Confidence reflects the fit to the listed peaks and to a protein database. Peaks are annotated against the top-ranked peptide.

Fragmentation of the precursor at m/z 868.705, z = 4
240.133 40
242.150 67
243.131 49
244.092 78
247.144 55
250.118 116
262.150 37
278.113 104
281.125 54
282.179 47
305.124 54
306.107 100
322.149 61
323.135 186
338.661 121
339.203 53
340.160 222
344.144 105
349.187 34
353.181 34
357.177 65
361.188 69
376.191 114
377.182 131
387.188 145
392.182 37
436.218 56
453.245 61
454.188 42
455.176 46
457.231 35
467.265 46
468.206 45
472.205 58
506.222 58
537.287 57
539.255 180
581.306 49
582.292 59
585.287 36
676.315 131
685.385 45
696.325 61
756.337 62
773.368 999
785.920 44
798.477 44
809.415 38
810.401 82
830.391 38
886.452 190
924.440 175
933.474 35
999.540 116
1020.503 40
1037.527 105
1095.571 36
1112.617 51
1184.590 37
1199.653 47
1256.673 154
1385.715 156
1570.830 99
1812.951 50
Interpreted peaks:
mz,ion
262.150,y_2+
376.191,y_3+
539.255,y_4+
676.315,y_5+
338.661,y_5++
773.368,y_6+
387.188,y_6++
886.452,y_7+
999.540,y_8+
1112.617,y_9+
1199.653,y_10+
1256.673,y_11+
1385.715,y_12+
1570.830,y_13+
785.920,y_13++
1812.951,y_15+
340.160,b_3+
453.245,b_4+
581.306,b_5+
696.325,b_6+
809.415,b_7+
924.440,b_8+
1037.527,b_9+
1184.590,b_10+
756.337,y_6-NH3+
322.149,b_3-H2O+
323.135,b_3-NH3+
436.218,b_4-NH3+
1020.503,b_9-NH3+
242.150,internal-QL
244.092,internal-QD
247.144,internal-FV
250.118,internal-NY-CO
278.113,internal-NY
339.203,internal-PQL
344.144,internal-DLD
357.177,internal-LQD
361.188,internal-FVN
377.182,internal-VNY
392.182,internal-YVE
457.231,internal-DLDI
472.205,internal-QDLD
506.222,internal-NYVE
Candidates, best first: {"NPQLQDLDIFVNYVEIK(+57.02)EGSLLLPHYNSR": "very likely"}
PTMs: carbamidomethylation on K17; Calculated mass: 3470.7834 Da; Backbone bonds with an ion: 21 of 28; Residues whose order the peaks leave open: N1-Q3, V11-V14, E15-I16, S28-R29

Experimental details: Protein digestion was performed with trypsin. Peptide fragmentation: HCD.